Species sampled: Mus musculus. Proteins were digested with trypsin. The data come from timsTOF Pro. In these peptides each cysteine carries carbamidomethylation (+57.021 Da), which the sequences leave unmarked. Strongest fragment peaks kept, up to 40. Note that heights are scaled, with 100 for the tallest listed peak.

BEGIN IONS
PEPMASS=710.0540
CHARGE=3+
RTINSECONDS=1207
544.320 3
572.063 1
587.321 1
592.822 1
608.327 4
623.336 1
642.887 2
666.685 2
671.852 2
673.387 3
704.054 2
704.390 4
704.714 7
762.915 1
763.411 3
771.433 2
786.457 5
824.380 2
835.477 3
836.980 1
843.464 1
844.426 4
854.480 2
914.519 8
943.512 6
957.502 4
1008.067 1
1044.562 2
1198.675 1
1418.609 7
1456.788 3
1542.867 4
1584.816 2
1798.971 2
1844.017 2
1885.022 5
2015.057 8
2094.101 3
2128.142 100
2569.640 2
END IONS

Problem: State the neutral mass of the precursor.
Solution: Result 2127.140 Da; calc: (m/z − 1.00728) × 3.

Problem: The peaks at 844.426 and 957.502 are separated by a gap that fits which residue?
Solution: The gap is 113.076, which matches leucine or isoleucine (L/I), residue mass 113.084.

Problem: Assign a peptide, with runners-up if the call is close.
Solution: LESEKQELKEQLELQQR
Chance of being right: 99%

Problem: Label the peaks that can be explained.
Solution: 544.320 y4, 587.321 b5, 671.852 b11 2+, 704.054 prec-H2O 3+, 704.390 prec-NH3 3+, 762.915 y12-NH3 2+, 771.433 y12 2+, 786.457 y6, 835.477 y13 2+, 844.426 b7, 914.519 y7, 943.512 y15 2+, 957.502 b8, 1584.816 b13, 1798.971 y14, 2015.057 y16, 2128.142 prec

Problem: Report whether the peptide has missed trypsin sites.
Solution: Count: 2. Location: after K5 and K9.